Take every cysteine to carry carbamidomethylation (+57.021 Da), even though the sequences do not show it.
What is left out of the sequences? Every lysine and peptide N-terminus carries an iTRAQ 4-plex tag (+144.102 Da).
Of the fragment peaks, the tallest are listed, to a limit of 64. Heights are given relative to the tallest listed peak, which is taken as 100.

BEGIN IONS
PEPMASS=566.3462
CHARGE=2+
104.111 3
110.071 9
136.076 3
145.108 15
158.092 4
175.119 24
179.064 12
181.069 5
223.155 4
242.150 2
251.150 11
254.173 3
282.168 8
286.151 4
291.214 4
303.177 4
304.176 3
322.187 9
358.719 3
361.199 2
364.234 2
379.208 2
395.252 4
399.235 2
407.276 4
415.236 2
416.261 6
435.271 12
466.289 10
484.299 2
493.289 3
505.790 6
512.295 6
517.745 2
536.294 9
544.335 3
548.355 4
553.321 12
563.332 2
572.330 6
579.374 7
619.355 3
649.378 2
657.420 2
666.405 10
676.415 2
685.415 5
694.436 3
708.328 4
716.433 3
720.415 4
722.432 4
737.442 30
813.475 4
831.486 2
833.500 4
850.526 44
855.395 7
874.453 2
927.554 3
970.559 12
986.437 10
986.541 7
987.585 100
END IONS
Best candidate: HLAIHLQR [high]
Mods: only the fixed ones
Monoisotopic mass: 1130.6794 Da
Error: -1.4 ppm
Bonds covered: 7 of 7
Labelled peaks:
imm(H): 110.07
whole tag: 145.11
y1-NH3: 158.09
y1: 175.12
internal-IH-CO: 223.16
internal-LQ: 242.15
internal-IH: 251.15
a1: 254.17
b1: 282.17
y2-NH3: 286.15
y2: 303.18
internal-AIH: 322.19
b5++: 358.72
internal-IHL: 364.23
internal-HLQ: 379.21
b2: 395.25
y3-NH3: 399.24
y3: 416.26
internal-LAIH: 435.27
b3: 466.29
y4-NH3: 536.29
y4: 553.32
b4: 579.37
y5-NH3: 649.38
y5: 666.41
b5: 716.43
y6-NH3: 720.42
y6: 737.44
y7-NH3: 833.50
y7: 850.53

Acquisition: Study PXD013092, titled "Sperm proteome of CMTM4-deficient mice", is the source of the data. The sample derives from Mus musculus. Sample details: material: sperm; itraq mix: Cmtm4 knockout and wild type. Digestion protease: trypsin. For these measurements the instrument was Q Exactive.